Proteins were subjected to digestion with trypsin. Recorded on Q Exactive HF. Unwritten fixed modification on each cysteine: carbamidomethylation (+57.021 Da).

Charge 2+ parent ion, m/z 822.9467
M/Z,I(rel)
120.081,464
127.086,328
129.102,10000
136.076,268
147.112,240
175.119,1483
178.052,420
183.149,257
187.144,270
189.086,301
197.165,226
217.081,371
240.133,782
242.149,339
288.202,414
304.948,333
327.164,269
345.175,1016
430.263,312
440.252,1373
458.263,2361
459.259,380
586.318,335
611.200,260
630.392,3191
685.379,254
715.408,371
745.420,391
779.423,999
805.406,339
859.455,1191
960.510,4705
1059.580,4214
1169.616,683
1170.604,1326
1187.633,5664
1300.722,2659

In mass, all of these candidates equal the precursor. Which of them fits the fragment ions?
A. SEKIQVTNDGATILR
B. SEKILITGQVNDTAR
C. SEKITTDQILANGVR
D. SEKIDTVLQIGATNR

Candidate A. Number of matched b and y ions: 15 for A, 7 for B, 7 for C and 7 for D.

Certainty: firm, 99%
Annotation:
mz,ion
175.119,y1+
189.086,a2+
217.081,b2+
242.149,internal IQ
288.202,y2+
327.164,b3-H2O+
345.175,b3+
430.263,a4+
440.252,b4-H2O+
458.263,b4+
586.318,b5+
630.392,y6+
685.379,b6+
745.420,y7+
779.423,y14++
859.455,y8+
960.510,y9+
1059.580,y10+
1169.616,y11-H2O+
1170.604,y11-NH3+
1187.633,y11+
1300.722,y12+